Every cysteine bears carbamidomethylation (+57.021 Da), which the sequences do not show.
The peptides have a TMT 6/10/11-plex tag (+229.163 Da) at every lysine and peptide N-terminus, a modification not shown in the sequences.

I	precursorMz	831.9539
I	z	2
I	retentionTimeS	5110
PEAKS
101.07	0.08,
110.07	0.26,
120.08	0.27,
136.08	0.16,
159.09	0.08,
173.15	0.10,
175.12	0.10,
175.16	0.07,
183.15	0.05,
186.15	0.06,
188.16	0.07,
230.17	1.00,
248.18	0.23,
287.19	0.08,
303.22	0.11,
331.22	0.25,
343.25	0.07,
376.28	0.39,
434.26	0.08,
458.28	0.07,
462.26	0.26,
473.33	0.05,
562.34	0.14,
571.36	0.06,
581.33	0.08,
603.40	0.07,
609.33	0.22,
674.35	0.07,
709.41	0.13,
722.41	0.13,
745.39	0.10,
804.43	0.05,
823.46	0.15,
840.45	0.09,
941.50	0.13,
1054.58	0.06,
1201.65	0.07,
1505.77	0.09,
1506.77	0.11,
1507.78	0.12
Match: TMFLTMFGEK
Assignment confidence: confident
PTMs: only the fixed ones | Formula: C71[13C]8H125N13[15N]2O19S2 | Theoretical neutral mass: 1661.8927 Da | Mass error: +0.3 ppm | Share of listed intensity explained: 62% | Cleavage: one end was not made by the enzyme | Stretches of unproven order: G8-E9
Peaks accounted for:
y1	376.28
y3	562.34
y4	709.41
y5	840.45
y6	941.50
y7	1054.58
y8	1201.65
b1	331.22
b2	462.26
b3	609.33
b4	722.41
b5	823.46
a1	303.22
a2	434.26
a3	581.33
imm F	120.08
intact tag	230.17

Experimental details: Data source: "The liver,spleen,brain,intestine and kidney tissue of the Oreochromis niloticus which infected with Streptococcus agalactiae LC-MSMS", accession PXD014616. Sample source (organism): Oreochromis niloticus niloticus. Sample conditions: fraction: 10. Proteins were proteolysed with trypsin. Instrument: Q Exactive (fragmentation by HCD).